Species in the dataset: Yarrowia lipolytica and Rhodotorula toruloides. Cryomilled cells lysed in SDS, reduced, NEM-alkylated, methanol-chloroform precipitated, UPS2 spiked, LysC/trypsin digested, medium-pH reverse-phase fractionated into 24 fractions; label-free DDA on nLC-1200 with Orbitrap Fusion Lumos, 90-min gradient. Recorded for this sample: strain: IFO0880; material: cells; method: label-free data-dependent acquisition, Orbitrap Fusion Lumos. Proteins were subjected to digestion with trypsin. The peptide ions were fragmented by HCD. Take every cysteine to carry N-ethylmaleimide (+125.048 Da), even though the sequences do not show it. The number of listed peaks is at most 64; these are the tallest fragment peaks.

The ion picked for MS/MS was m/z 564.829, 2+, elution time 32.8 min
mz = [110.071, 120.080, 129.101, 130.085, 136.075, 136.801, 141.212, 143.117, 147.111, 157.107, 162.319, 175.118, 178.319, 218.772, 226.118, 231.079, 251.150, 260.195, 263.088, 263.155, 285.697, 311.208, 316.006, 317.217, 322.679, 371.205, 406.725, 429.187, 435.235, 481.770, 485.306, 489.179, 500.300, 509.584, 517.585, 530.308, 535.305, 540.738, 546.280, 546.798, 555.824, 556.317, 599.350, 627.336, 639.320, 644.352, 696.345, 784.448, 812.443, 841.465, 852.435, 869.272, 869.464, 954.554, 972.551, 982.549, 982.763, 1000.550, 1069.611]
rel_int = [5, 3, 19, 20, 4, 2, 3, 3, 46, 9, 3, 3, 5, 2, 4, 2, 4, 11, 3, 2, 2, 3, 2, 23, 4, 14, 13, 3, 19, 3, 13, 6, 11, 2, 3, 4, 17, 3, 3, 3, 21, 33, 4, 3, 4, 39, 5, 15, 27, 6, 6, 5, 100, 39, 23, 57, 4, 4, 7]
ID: RPLYNPAGIK (confidence 0.99)
Modified residues: none; Theoretical neutral mass: 1127.6451 Da; Share of listed intensity explained: 80%; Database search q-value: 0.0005; Stretches of unproven order: P2-Y4
Explained peaks: 129.101 (y1-H2O), 130.085 (y1-NH3), 136.075 (Imm-Y), 147.111 (y1), 226.118 (int(PAG)), 260.195 (y2), 317.217 (y3), 322.679 (b5++), 371.205 (b6++), 406.725 (b7++), 435.235 (b8++), 485.306 (y5), 530.308 (b4), 555.824 (precursor-H2O++), 556.317 (precursor-NH3++), 599.350 (y6), 644.352 (b5), 784.448 (a7), 812.443 (b7), 841.465 (a8), 852.435 (b8-NH3), 869.464 (b8), 954.554 (a9), 972.551 (y9), 982.549 (b9)